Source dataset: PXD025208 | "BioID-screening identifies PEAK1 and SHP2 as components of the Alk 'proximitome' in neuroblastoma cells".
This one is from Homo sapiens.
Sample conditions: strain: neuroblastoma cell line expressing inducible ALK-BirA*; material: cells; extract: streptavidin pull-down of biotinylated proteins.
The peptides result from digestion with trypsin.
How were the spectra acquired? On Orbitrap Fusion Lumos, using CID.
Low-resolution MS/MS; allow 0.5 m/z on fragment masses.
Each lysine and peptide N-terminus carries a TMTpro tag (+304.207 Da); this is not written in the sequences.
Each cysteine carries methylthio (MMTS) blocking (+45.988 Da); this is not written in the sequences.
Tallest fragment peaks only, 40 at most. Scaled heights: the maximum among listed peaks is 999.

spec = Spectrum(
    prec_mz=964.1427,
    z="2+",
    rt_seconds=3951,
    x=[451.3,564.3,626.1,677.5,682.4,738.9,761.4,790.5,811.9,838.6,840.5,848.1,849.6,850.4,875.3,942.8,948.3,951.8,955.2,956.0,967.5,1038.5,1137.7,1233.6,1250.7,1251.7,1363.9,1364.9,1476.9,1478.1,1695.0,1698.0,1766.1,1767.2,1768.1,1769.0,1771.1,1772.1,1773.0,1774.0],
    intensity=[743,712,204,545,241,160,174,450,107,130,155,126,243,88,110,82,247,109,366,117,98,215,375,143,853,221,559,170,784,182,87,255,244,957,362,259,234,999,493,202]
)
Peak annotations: 451.3 (y1 +K), 564.3 (y2 +L), 677.5 (y3 +L), 790.5 (y4 +L), 761.4 (y8++), 838.6 (b2 +TK), 967.5 (b3 +E), 1038.5 (b4 +A), 1137.7 (b5 +V), 1250.7 (b6 +L), 626.1 (b6++), 1363.9 (b7 +L), 682.4 (b7++), 1476.9 (b8 +L), 738.9 (b8++), 955.2 (p-H2O++), 1251.7 (b6 iso1), 1364.9 (b7 iso1), 1478.1 (b8 iso1)
Sequence: TKEAVLLLK
Conf.: high, 99%
Runners-up: none
PTMs: only the fixed ones; Chemical formula: C71[13C]21H162N14[15N]6O22; Mass error: +0.5 ppm; Matched intensity: 56%; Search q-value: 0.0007; Source protein: Large ribosomal subunit protein uL4 (RPL4, P36578); Residues: 164-172; Organism: Homo sapiens; Precursor neutral mass: 1926.271 Da